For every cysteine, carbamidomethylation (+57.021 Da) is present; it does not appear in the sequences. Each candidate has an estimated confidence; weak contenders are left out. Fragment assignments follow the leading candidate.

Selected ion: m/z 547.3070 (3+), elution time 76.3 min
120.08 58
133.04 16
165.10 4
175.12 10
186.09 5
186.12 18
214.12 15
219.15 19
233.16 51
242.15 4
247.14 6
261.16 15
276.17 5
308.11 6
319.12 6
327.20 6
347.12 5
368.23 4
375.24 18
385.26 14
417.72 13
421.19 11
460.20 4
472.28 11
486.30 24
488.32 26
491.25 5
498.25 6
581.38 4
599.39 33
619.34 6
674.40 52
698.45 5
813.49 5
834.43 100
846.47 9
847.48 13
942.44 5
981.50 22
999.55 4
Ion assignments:
y1 +R: 175.12
y3 +PI: 385.26
y4 +T: 486.30
y5 +L: 599.39
y6 +V: 698.45
y7 +D: 813.49
y9 +DA: 999.55
b2 +NV: 214.12
b3 +I: 327.20
b9: 942.44
y3-17: 368.23
y5-18: 581.38
a2: 186.12
Proposed peptide: NVIQSVDADVLTPIR
Confidence: very strong
Other contenders: none found
Calculated mass: 1638.8941 Da
Observed mass: 1638.899 Da

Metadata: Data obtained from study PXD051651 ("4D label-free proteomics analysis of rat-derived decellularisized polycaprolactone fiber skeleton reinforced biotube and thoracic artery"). The material is from Rattus norvegicus. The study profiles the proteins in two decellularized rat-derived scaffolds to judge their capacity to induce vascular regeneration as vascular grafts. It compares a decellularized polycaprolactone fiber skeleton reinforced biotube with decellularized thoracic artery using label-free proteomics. Experimental condition: material: decellularized polycaprolactone fiber reinforced biotube. Digestion of the proteins employed trypsin. Fragmentation was carried out by HCD, with Orbitrap Fusion as the instrument.